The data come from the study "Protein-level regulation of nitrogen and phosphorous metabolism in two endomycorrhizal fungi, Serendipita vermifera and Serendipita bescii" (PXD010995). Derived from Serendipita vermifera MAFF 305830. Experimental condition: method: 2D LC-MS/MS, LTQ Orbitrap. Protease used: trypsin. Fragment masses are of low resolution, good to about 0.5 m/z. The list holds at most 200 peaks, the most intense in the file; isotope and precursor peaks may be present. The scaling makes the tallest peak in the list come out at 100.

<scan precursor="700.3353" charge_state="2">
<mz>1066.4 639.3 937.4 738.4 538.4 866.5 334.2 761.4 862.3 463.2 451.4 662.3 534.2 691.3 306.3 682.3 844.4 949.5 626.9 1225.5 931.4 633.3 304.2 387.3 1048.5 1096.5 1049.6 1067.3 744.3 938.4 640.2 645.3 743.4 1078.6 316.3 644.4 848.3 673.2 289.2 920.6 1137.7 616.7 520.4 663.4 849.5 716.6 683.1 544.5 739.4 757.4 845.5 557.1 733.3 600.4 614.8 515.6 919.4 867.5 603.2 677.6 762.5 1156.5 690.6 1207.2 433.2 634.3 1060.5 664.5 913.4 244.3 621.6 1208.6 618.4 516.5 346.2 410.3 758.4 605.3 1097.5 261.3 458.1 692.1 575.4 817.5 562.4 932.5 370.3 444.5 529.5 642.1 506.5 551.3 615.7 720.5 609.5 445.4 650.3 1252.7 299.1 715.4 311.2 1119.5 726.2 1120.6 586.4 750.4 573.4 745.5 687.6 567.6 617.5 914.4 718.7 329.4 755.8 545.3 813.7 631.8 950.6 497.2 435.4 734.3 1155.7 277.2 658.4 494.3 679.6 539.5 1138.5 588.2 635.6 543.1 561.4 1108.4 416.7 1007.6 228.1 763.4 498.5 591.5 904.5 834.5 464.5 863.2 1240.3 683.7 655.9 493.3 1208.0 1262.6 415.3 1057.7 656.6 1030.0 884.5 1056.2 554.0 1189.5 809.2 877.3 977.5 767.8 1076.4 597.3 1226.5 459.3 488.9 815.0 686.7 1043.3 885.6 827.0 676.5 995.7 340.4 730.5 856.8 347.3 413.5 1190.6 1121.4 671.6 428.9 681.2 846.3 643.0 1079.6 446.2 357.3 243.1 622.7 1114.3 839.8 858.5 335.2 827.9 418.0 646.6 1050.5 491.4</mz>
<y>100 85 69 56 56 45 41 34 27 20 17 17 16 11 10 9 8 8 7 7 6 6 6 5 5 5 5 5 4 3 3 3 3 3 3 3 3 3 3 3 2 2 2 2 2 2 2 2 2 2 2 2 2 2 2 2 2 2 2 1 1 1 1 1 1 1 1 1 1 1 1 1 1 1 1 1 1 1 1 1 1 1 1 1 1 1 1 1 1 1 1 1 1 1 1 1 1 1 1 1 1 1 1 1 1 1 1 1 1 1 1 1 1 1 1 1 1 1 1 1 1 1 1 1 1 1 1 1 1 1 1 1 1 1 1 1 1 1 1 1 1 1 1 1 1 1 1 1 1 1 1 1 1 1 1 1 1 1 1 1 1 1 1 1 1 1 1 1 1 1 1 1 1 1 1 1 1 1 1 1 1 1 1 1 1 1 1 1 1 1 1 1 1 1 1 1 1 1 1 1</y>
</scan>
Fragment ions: 1066.4 = y9, 639.3 = y5, 937.4 = y8, 738.4 = y6, 538.4 = y4, 866.5 = y7, 334.2 = b2, 761.4 = b6, 862.3 = b7, 463.2 = b3, 451.4 = y3, 662.3 = b5, 534.2 = b4, 691.3 = prec-H2O^2, 306.3 = a2, 844.4 = b7-H2O, 949.5 = b8, 626.9 = y10^2, 1225.5 = b10, 931.4 = b8-H2O, 304.2 = y2, 1048.5 = y9-H2O, 1096.5 = b9, 1067.3 = y9 isotope, 744.3 = b6-NH3, 938.4 = y8 isotope, 640.2 = y5 isotope, 645.3 = b5-NH3, 743.4 = b6-H2O, 1078.6 = b9-H2O, 316.3 = b2-H2O, 644.4 = b5-H2O, 848.3 = y7-H2O, 520.4 = y4-H2O, 663.4 = b5 isotope, 739.4 = y6 isotope, 845.5 = b7-H2O isotope, 867.5 = y7 isotope, 762.5 = b6 isotope, 1097.5 = b9 isotope, 932.5 = b8-H2O isotope, 745.5 = b6-NH3 isotope, 950.6 = b8 isotope, 539.5 = y4 isotope, 863.2 = b7 isotope, 1226.5 = b10 isotope, 1079.6 = b9-H2O isotope
Ranking:
- FWEAQVTSFER, probability 0.99
Modifications: none
Calculated mass: 1398.6568 Da
Precursor mass error: -0.5 ppm
Bond coverage: 10 of 10
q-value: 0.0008
Protein's organism: Serendipita vermifera
Neutral mass: 1398.656 Da